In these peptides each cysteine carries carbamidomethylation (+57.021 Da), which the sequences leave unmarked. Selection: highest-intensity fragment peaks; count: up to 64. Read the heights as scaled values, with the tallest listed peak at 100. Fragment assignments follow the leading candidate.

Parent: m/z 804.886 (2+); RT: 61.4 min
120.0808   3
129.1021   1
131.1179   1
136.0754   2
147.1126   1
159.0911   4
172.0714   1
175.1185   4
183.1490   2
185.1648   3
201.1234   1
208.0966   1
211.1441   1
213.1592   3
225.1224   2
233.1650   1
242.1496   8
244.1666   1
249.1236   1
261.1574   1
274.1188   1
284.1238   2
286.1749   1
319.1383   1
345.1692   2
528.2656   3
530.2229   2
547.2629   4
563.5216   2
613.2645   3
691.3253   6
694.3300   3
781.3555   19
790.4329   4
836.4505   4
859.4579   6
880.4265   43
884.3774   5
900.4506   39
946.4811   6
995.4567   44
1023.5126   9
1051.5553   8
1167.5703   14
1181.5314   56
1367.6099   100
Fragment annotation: y1 +R = 175.1185, y4 +WAD = 547.2629, y5 +F = 694.3300, y6 +S = 781.3555, y7 +V = 880.4265, y8 +D = 995.4567, y9 +W = 1181.5314, y10 +W = 1367.6099, b2 +LQ = 242.1496, b2-NH3 = 225.1224, imm(F) = 120.0808, imm(W) = 159.0911
ID: LQWWDVSFWADR 99%
Chemical formula: C78H101N19O19
Protein match: oligopeptidase A (PPAR00522_LOCUS4570, A0A7S0UST3)
Location: 423-434
Neutral mass: 1607.757 Da

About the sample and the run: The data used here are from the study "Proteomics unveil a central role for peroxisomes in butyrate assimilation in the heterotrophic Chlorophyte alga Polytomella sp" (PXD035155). Organism: Polytomella sp. SAG 198.80. Experimental condition: strain: SAG 198.80; material: cells; medium: HBP medium with butyrate (1 gC/L); time: exponential growth phase. Proteins were subjected to digestion with trypsin. Instrument | Q Exactive HF.